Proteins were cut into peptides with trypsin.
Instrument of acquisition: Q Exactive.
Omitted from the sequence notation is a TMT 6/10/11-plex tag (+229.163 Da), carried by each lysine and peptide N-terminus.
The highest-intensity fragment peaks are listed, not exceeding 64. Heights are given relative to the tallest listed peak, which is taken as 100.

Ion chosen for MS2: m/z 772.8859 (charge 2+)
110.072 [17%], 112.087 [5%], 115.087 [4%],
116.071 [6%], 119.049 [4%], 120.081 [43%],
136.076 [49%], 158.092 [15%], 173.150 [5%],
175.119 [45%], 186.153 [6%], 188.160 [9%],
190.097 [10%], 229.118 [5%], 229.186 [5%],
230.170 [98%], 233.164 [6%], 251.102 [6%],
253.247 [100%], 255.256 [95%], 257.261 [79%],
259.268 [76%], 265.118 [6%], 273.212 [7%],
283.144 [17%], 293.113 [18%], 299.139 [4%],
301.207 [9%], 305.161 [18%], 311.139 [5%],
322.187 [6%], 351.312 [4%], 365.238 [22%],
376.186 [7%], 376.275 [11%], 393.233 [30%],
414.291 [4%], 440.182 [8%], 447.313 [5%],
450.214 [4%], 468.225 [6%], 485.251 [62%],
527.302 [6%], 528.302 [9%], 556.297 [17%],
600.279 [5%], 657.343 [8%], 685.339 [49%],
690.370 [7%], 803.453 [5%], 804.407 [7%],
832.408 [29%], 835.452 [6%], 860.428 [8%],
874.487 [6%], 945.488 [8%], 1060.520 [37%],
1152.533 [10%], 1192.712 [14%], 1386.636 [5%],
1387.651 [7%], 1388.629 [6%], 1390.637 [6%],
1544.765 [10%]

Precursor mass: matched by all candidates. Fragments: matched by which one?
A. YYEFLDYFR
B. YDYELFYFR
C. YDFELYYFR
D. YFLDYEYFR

Which one? A, YYEFLDYFR. Matches (b and y ions) = 12 for A, 6 for B, 6 for C and 6 for D.

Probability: 0.99
Fragment annotation: imm(R-NH3) = 112.087 | imm(F) = 120.081 | imm(Y) = 136.076 | y_1-NH3+ = 158.092 | y_1+ = 175.119 | intact tag = 230.170 | y_2-NH3+ = 305.161 | y_2+ = 322.187 | a_1+ = 365.238 | FLD internal = 376.186 | b_1+ = 393.233 | YEF internal = 440.182 | y_3-NH3+ = 468.225 | y_3+ = 485.251 | a_2+ = 528.302 | b_2+ = 556.297 | y_4+ = 600.279 | a_3+ = 657.343 | b_3+ = 685.339 | a_4+ = 804.407 | b_4+ = 832.408 | y_6+ = 860.428 | b_5+ = 945.488 | b_6+ = 1060.520 | y_8+ = 1152.533 | parent+ = 1544.765